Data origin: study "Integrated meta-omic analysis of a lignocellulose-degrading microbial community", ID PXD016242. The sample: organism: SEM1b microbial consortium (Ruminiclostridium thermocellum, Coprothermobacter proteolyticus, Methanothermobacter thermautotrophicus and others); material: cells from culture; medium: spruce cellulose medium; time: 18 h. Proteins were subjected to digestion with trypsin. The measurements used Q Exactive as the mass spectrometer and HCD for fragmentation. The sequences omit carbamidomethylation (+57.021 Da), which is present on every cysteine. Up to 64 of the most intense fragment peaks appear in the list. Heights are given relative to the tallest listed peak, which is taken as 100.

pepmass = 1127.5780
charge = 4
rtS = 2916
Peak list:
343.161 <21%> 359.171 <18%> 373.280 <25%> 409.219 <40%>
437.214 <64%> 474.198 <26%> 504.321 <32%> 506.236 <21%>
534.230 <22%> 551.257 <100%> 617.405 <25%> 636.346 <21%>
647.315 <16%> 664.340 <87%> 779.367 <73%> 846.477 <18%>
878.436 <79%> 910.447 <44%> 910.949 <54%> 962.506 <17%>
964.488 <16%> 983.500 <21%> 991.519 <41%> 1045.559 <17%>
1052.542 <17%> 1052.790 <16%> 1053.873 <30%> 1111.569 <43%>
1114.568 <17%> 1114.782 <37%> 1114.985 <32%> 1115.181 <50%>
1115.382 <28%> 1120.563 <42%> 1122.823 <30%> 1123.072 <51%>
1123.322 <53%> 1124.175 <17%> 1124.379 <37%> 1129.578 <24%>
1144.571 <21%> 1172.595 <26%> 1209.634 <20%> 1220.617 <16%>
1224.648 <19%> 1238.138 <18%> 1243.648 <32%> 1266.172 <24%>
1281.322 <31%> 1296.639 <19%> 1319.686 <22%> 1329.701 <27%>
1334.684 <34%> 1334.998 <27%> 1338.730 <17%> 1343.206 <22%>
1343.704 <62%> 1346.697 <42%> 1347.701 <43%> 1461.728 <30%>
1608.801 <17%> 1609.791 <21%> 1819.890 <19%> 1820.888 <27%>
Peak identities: {"y3 +LIK": 373.280, "y4 +M": 504.321, "y5 +I": 617.405, "y7 +ND": 846.477, "y12": 1346.697, "b4": 437.214, "b5 +N": 551.257, "b6 +I": 664.340, "b7 +D": 779.367, "b8 +V": 878.436, "b9 +L": 991.519, "b10 +E": 1120.563, "b29^2": 1609.791, "b5-NH3": 534.230, "b6-NH3": 647.315, "a4": 409.219, "a6": 636.346, "precursor-H2O^4": 1123.072, "precursor-NH3^4": 1123.322, "internal NID": 343.161, "internal NDIM": 474.198, "y12 13C": 1347.701}
Interpretation: LGEHNIDVLEGNEQFINAAKIITH[Oxidation]P[Oxidation]NFNGNTLDNDIMLIK 0.40
Neutral mass: 4506.283 Da